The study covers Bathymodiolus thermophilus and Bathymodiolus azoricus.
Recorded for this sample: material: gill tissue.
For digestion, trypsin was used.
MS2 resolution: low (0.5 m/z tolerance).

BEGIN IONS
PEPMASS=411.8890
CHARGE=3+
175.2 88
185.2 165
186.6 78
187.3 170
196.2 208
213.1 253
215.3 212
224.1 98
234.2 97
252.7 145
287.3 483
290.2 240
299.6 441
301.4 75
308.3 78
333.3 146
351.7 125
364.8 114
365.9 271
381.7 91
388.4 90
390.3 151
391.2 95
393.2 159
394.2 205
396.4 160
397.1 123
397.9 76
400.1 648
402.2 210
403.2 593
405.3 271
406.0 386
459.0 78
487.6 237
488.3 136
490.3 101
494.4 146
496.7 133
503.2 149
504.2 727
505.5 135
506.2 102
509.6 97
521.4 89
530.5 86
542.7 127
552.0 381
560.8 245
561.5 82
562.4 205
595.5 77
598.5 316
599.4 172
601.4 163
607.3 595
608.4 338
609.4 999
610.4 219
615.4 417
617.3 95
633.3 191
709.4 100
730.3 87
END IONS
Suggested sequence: IKDMIETLDR - very strong
PTMs: none | Elemental formula: C52H92N14O18S | Calculated mass: 1232.6435 Da | Precursor mass error: +1.4 ppm | Cleavages seen: 8 of 9 | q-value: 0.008 | Measured neutral mass: 1232.645 Da | Order not fixed by the main ion series: D3-M4
Fragment matches: 504.2 -> y(4) | 403.2 -> y(3) | 406.0 -> p-H2O³⁺ | 365.9 -> b(6)²⁺ | 560.8 -> y(9)²⁺ | 290.2 -> y(2) | 633.3 -> y(5) | 601.4 -> b(5) | 488.3 -> b(4) | 496.7 -> y(8)²⁺ | 175.2 -> y(1) | 730.3 -> b(6) | 530.5 -> b(9)²⁺ | 308.3 -> y(5)-H2O²⁺ | 301.4 -> b(5)²⁺